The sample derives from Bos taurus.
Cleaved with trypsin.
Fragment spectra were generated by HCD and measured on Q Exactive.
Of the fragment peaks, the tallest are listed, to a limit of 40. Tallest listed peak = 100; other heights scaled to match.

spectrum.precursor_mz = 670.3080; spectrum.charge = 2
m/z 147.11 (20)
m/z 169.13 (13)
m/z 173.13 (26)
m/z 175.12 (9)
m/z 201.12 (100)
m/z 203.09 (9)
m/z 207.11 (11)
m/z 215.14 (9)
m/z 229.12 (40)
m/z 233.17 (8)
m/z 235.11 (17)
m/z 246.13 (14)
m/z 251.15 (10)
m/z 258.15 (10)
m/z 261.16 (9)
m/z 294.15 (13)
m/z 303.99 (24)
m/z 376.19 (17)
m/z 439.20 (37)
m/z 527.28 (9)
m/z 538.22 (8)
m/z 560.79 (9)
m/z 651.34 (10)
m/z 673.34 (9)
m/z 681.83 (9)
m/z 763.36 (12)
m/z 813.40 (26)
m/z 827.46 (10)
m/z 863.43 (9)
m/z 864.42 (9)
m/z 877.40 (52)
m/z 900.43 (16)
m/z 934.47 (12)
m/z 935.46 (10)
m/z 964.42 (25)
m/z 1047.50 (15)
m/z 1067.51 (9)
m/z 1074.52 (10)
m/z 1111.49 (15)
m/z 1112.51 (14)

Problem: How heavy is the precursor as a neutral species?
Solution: The expression (m/z − 1.00728) × 2 evaluates to 1338.601 Da.

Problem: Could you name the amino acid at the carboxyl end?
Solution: The residue is lysine (K).

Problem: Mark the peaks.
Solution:
- 201.12: a2
- 877.40: y7
- 229.12: b2
- 439.20: y7^2
- 813.40: y7-64
- 964.42: y8
- 147.11: y1
- 235.11: int FS
- 376.19: b3
- 900.43: y8-64
- 1111.49: y9
- 1047.50: y9-64
- 294.15: y2
- 207.11: int FS-28
- 261.16: int IF
- 538.22: y4
- 233.17: int IF-28

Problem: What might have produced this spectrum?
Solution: DIFSPLEEDM[Oxidation]K (0.99)

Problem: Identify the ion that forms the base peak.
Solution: That's a2 at m/z 201.12, in other words the first 2 residues (DI), charge 1+, minus CO.